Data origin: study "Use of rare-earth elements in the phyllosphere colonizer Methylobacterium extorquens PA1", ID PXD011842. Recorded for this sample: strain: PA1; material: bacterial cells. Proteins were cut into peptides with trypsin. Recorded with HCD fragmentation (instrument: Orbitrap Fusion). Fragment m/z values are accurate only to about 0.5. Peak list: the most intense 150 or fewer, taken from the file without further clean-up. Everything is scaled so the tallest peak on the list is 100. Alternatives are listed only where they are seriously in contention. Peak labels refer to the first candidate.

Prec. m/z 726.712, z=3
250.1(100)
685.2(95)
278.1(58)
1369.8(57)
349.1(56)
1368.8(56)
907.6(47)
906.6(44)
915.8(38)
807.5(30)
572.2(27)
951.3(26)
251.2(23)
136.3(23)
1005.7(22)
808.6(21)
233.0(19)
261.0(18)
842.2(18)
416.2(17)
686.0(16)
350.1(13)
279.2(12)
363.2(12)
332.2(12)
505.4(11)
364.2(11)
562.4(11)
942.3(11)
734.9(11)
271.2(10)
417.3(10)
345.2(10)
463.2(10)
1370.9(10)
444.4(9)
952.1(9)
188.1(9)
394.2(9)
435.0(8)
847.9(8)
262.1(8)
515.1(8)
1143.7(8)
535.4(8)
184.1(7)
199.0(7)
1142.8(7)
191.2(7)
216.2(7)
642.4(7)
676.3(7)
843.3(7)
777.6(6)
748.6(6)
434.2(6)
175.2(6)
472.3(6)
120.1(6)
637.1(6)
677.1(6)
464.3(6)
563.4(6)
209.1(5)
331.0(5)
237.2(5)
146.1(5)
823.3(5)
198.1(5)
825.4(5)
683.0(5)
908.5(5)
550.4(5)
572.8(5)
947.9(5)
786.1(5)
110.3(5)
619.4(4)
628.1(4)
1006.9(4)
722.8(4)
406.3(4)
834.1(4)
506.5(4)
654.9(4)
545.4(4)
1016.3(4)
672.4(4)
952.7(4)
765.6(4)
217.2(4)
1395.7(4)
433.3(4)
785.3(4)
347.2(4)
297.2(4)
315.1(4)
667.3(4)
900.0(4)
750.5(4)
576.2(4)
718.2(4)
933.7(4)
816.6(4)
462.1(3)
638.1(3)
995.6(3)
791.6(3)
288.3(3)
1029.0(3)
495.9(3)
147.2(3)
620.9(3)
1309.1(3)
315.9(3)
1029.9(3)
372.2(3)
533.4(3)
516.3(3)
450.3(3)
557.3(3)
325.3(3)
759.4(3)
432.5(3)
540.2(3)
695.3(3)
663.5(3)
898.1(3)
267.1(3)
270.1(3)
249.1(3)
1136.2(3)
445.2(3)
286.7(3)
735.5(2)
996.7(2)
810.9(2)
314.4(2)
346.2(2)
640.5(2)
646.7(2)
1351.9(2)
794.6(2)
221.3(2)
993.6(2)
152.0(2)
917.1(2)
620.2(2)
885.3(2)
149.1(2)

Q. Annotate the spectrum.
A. {"120.1": "imm F", "136.3": "imm Y", "175.2": "y1", "250.1": "a2", "261.0": "b2-NH3", "271.2": "y2-NH3", "278.1": "b2", "288.3": "y2", "332.2": "b3-NH3", "349.1": "b3", "350.1": "b3 13C", "572.2": "y10²⁺", "685.2": "y12²⁺", "734.9": "y13²⁺", "750.5": "y6", "807.5": "y7", "842.2": "y15²⁺", "906.6": "y8", "907.6": "b8", "908.5": "b8 13C", "915.8": "y16²⁺", "942.3": "y17-H2O²⁺", "951.3": "y17²⁺", "1005.7": "y9", "1006.9": "y9 13C", "1142.8": "y10", "1368.8": "y12", "1369.8": "y12 13C"}

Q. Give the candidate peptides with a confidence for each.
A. NYAFNTVPEHVVGLMFALR, probability 0.99

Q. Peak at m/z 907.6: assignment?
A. m/z 907.6 is identified as b8, representing the first 8 residues (NYAFNTVP), charge 1+.